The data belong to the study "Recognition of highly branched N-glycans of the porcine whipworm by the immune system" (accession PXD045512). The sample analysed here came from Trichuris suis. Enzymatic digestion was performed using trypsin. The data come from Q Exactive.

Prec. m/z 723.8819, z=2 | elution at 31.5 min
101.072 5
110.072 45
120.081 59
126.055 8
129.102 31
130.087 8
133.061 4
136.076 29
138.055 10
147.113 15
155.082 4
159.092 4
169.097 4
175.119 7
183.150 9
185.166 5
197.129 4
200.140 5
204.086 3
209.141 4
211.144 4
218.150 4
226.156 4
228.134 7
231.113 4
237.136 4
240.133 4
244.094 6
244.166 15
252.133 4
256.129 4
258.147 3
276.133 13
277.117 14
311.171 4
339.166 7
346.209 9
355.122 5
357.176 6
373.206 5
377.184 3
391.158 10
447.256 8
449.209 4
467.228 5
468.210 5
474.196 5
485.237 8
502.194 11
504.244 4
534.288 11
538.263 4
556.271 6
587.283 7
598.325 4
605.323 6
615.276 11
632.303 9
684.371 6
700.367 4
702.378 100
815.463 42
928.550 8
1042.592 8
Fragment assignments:
101.072 a2+
120.081 imm F
129.102 y1-H2O+
130.087 y1-NH3+
147.113 y1+
169.097 internal PA
183.150 internal IP-CO
200.140 y2-H2O+
211.144 internal IP
218.150 y2+
228.134 internal NI
244.094 internal Q[+0.9840]N
256.129 internal PAS
276.133 b3+
277.117 internal FQ[+0.9840]
346.209 y4+
357.176 internal Q[+0.9840]NI
391.158 internal FQ[+0.9840]N
447.256 y5+
485.237 internal PASTGA
502.194 b5-NH3+
504.244 internal FQ[+0.9840]NI
534.288 y6+
605.323 y7+
615.276 b6-NH3+
632.303 b6+
684.371 y8-H2O+
702.378 y8+
815.463 y9+
928.550 y10+
1042.592 y11+
Ranking:
- GAFQ[+0.9840]NIIPASTGAAK: 95%
Mods: deamidation on Q4
Chemical formula: C64H103N17O21
Calculated mass: 1445.7514 Da
Intensity explained: 65%
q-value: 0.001
Neutral mass: 1445.749 Da
Order taken from the database: G1-F3, G12-A13